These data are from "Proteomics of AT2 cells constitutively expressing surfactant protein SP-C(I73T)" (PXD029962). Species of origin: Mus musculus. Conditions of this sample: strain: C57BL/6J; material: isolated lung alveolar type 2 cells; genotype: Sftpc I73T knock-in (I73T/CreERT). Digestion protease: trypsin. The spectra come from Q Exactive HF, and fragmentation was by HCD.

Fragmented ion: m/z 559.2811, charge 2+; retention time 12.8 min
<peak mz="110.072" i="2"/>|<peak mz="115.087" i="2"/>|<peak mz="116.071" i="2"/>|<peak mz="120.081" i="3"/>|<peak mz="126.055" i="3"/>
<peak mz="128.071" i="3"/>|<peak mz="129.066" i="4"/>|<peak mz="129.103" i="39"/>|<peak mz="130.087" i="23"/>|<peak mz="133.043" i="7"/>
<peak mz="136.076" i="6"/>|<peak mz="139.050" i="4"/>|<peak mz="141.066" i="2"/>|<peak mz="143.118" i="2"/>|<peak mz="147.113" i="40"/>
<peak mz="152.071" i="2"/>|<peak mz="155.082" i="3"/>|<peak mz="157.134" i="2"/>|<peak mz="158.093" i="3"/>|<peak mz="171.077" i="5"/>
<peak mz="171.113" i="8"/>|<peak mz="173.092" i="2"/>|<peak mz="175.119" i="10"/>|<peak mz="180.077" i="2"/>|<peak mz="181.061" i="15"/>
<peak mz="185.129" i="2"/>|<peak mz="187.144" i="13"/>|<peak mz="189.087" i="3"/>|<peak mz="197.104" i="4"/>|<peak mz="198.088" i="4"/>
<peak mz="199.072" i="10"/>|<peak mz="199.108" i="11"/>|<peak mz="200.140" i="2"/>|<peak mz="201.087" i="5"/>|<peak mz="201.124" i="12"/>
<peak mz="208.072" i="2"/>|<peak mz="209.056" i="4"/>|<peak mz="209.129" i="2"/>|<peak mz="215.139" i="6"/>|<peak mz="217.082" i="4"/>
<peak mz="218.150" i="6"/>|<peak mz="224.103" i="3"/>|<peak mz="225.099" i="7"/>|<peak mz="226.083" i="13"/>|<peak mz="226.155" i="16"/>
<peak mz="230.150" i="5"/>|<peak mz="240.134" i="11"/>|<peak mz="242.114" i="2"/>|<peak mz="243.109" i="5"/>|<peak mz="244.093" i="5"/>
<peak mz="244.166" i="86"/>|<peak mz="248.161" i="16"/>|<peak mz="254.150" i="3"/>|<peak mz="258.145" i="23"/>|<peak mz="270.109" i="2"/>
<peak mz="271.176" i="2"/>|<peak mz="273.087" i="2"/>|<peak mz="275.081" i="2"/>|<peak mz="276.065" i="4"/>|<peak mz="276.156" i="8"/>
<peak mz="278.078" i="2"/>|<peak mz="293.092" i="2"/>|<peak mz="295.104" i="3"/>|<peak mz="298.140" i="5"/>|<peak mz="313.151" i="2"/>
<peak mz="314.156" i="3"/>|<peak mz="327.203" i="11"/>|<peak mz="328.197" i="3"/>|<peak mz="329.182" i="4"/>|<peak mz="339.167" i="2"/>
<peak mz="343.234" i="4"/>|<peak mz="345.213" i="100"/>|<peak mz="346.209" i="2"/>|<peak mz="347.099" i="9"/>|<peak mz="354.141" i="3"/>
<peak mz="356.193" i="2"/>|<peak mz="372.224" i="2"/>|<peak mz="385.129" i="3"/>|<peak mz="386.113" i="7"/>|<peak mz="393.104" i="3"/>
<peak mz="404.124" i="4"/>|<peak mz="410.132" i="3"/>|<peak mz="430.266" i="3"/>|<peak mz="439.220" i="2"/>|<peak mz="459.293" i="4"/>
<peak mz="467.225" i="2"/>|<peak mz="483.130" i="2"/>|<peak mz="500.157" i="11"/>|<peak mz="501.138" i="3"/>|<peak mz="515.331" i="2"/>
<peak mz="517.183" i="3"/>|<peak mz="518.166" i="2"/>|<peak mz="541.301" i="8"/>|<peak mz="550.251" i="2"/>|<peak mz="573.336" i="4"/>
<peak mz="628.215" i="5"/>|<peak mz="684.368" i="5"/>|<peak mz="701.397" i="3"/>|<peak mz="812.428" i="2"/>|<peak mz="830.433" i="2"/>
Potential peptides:
* ESAEQNLQAK (99%)
PTMs: none
Elemental formula: C45H76N14O19
Calculated mass: 1116.5411 Da
Error: +5.8 ppm
Source protein: Tektin-2 (Tekt2, Q922G7)
Neutral mass: 1116.548 Da
Identified fragments:
147.113 → y1
218.150 → y2
346.209 → y3
459.293 → y4
573.336 → y5
701.397 → y6
830.433 → y7
217.082 → b2
129.103 → y1-H2O
130.087 → y1-NH3
200.140 → y2-H2O
201.124 → y2-NH3
328.197 → y3-H2O
329.182 → y3-NH3
684.368 → y6-NH3
812.428 → y7-H2O
199.072 → b2-H2O
270.109 → b3-H2O
189.087 → a2